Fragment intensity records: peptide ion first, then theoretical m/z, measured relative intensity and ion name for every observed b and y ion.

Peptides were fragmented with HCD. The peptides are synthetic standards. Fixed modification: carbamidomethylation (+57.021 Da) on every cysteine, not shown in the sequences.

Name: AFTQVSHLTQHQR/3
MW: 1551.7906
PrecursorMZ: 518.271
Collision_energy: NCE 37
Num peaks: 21
175.119 23 y1+
219.113 36 b2+
220.622 1 y3++
303.178 21 y2+
320.160 5 b3+
335.175 4 y5++
391.717 4 y6++
440.236 30 y3+
460.246 39 y7++
503.762 38 y8++
553.297 33 y9++
568.295 26 y4+
617.326 10 y10++
667.850 39 y11++
669.343 100 y5+
741.384 4 y12++
782.427 78 y6+
919.486 35 y7+
1006.518 60 y8+
1105.586 22 y9+
1233.645 2 y10+

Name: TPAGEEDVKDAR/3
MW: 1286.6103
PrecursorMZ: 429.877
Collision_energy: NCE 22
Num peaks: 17
175.119 7 y1+
199.108 19 b2+
245.143 8 y4++
246.156 43 y2+
270.145 6 b3+
294.677 100 y5++
361.183 17 y3+
416.712 5 y7++
456.209 4 b5+
481.233 5 y8++
489.278 8 y4+
509.744 33 y9++
521.738 20 b10++
545.262 96 y10++
593.789 39 y11++
700.278 22 b7+
799.347 3 b8+

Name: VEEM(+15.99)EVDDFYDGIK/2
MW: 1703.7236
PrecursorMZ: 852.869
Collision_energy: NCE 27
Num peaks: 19
147.113 16 y1+
229.118 47 b2+
317.218 26 y3+
358.161 19 b3+
432.245 16 y4+
505.196 16 b4+
595.309 17 y5+
634.239 18 b5+
674.292 12 y11++
733.307 7 b6+
738.814 13 y12++
742.377 21 y6+
848.334 4 b7+
857.404 21 y7+
972.431 100 y8+
1071.499 46 y9+
1200.542 47 y10+
1347.577 15 y11+
1476.620 15 y12+

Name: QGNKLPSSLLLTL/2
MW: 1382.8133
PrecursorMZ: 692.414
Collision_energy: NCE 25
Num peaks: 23
132.102 4 y1+
186.087 2 b2+
233.150 72 y2+
300.130 2 b3+
346.234 17 y3+
406.717 4 b8++
428.225 7 b4+
459.318 3 y4+
463.259 70 b9++
519.801 100 b10++
541.309 43 b5+
572.402 1 y5+
576.343 29 b11++
626.867 26 b12++
638.362 2 b6+
725.394 2 b7+
812.426 5 b8+
843.519 11 y8+
925.510 30 b9+
956.603 2 y9+
1038.594 42 b10+
1151.678 26 b11+
1198.741 1 y11+

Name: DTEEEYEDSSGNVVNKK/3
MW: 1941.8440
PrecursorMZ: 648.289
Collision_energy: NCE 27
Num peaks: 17
147.113 7 y1+
217.082 30 b2+
275.208 3 y2+
346.124 7 b3+
389.251 5 y3+
466.762 4 y9++
475.167 5 b4+
488.319 6 y4+
524.275 10 y10++
588.796 27 y11++
670.328 54 y12++
734.849 54 y13++
758.452 4 y7+
799.371 88 y14++
863.892 100 y15++
932.516 7 y9+
1047.543 6 y10+

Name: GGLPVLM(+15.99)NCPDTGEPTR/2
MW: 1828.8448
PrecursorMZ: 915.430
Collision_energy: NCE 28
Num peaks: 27
175.119 2 y1+
228.134 2 b3+
325.187 5 b4+
373.219 18 y3+
424.255 8 b5+
502.262 1 y4+
537.340 6 b6+
559.283 4 y5+
647.264 1 y11++
660.331 8 y6+
684.375 4 b7+
703.806 8 y12++
775.358 1 y7+
798.418 2 b8+
801.866 100 y14++
858.408 5 y15++
872.411 25 y8+
958.448 5 b9+
1032.442 9 y9+
1146.484 15 y10+
1170.528 1 b11+
1271.576 1 b12+
1293.520 14 y11+
1406.604 11 y12+
1457.640 2 b14+
1505.672 2 y13+
1602.725 2 y14+